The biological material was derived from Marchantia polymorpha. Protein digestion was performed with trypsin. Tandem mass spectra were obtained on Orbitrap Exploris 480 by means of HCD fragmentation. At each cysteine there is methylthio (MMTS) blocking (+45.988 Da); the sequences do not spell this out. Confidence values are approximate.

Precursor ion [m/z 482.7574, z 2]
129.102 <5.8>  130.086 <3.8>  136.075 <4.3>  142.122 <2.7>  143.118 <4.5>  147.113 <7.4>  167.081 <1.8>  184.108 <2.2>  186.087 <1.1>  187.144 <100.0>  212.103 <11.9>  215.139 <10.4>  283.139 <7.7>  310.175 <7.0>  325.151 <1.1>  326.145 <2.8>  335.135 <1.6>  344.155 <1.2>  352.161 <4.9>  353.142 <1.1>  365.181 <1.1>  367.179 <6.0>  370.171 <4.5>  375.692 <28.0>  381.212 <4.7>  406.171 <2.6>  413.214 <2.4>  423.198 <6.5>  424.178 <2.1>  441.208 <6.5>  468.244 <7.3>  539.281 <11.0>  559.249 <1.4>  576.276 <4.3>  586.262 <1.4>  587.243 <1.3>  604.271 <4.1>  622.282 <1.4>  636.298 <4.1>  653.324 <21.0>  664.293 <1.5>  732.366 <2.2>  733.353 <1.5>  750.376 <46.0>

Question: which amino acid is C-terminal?
That is lysine (K).

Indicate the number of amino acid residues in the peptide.
The peptide has 9 residues.

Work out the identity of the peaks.
* 147.113 = y1 +K
* 310.175 = y2 +Y
* 381.212 = y3 +A
* 468.244 = y4 +S
* 539.281 = y5 +A
* 653.324 = y6 +N
* 750.376 = y7 +P
* 375.692 = y7++
* 215.139 = b2 +TL
* 129.102 = y1-H2O
* 130.086 = y1-NH3
* 636.298 = y6-NH3
* 732.366 = y7-H2O
* 733.353 = y7-NH3
* 367.179 = y7-NH3++
* 187.144 = a2
* 184.108 = PN-CO internal
* 186.087 = NA internal
* 212.103 = PN internal
* 283.139 = PNA internal
* 344.155 = NASA internal
* 370.171 = PNAS internal
* 441.208 = PNASA internal
* 604.271 = PNASAY internal
* 136.075 = Y immonium

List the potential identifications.
TLPNASAYK
Confidence: confident
Lower-ranked matches: none in contention

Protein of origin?
Uncharacterized protein (AXG93_163s1270, A0A176VCA7), residues 984 to 992.

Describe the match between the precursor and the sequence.
The mass error is -2.4 ppm, as the calculated m/z is 482.7585.

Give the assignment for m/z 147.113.
At m/z 147.113 the ion is y1, which denotes the last residue (K), charge 1+.